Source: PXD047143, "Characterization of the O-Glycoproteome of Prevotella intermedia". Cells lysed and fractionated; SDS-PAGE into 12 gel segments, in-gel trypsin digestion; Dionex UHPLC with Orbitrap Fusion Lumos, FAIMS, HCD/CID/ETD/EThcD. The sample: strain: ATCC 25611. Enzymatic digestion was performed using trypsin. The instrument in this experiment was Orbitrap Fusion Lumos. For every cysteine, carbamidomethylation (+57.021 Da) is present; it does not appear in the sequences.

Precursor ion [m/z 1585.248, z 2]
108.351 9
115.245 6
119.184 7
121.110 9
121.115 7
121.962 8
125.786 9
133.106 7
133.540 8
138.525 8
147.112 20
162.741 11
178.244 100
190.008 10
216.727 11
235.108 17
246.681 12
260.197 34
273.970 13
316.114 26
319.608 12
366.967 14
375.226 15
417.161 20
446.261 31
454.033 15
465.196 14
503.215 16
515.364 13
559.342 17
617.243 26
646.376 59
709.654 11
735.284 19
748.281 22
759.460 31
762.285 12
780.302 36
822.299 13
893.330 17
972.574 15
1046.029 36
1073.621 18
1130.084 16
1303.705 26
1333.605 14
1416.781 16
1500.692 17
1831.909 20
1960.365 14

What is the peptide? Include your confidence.
YAETDEAMPAPYGNNELTETNVISIADLK (0.99)

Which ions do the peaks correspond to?
147.112 y1, 235.108 b2, 260.197 y2, 316.114 int(DEA), 375.226 y3, 417.161 int(AETD), 446.261 y4, 465.196 b4, 559.342 y5, 646.376 y6, 759.460 y7, 762.285 b7-H2O, 780.302 b7, 893.330 b8-H2O, 972.574 y9, 1046.029 y19^2+, 1073.621 y10, 1130.084 y21^2+, 1303.705 y12, 1416.781 y13

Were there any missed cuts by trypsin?
None present.

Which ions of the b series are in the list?
b2, b4 and b7.

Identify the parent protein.
DUF5689 domain-containing protein (CTM53_00355, A0AAJ3VDA0), residues 25 to 53; it is shared, with other genes numbering 8.